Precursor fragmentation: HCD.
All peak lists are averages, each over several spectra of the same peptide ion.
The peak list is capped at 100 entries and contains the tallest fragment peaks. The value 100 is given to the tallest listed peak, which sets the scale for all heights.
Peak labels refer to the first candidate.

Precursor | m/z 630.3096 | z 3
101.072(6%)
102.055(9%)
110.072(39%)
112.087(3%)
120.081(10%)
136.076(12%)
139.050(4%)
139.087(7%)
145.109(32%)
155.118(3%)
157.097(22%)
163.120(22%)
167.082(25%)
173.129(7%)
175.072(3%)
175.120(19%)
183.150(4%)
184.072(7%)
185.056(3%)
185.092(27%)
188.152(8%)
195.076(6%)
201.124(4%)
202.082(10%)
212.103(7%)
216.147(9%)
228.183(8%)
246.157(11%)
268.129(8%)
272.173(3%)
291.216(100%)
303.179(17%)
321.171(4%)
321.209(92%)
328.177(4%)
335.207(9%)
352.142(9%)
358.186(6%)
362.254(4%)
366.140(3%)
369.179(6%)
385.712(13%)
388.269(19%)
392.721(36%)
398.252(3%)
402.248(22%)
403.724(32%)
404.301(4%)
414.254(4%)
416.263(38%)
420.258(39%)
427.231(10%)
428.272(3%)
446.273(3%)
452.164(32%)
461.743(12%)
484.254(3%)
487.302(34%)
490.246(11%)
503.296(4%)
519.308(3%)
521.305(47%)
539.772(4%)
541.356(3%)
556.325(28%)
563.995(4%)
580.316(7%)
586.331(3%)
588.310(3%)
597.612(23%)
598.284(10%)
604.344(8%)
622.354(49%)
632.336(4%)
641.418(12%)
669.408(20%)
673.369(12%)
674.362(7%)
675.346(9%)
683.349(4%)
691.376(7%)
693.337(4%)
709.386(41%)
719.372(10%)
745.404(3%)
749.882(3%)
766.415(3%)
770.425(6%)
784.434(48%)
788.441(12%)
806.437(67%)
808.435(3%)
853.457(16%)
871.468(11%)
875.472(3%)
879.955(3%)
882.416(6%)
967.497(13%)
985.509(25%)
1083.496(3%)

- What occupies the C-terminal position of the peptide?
  K, that is, lysine.

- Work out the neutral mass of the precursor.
  Using (m/z − 1.00728) × 3, the mass is 1887.907 Da.

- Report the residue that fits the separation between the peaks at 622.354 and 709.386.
  The gap is 87.032, which matches serine (S), residue mass 87.032.

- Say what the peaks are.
  y1 291.216 | y6 806.437 | y4 622.354 | b7-98 784.434 | y3 521.305 | y5 709.386 | y2 420.258 | b3 416.263 | b4 487.302 | y6(2+) 403.724 | intact tag 145.109 | b5-98 556.325 | int PS 185.092 | int PS-18 167.082 | b9-98 985.509 | int PS-28 157.097 | y2-18 402.248 | b6-98 669.408 | a3 388.269 | b2 303.179 | b8-98 871.468 | int SN 202.082 | Imm-E 102.055 | b1 216.147 | a1 188.152 | y4-18 604.344 | int SL-28 173.129 | int SN-18 184.072 | y5-18 691.376 | int NP 212.103 | b7 882.416 | int SL 201.124 | y3-18 503.296 | b3-18 398.252 | b9 1083.496

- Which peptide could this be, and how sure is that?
  [iTRAQ4plex]-ASLAS[Phospho]LDSNPSTTEK[iTRAQ4plex] (0.99)

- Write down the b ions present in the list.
  b1, b2, b3, b4, b7 and b9.

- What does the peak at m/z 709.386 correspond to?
  The peak at m/z 709.386 comes from y5, that is, the last 5 residues (STTEK), charge 1+.

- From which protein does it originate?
  Dedicator of cytokinesis protein 10 (Dock10, Q8BZN6), residues 1288 to 1302.

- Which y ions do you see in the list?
  y1, y2, y3, y4, y5 and y6.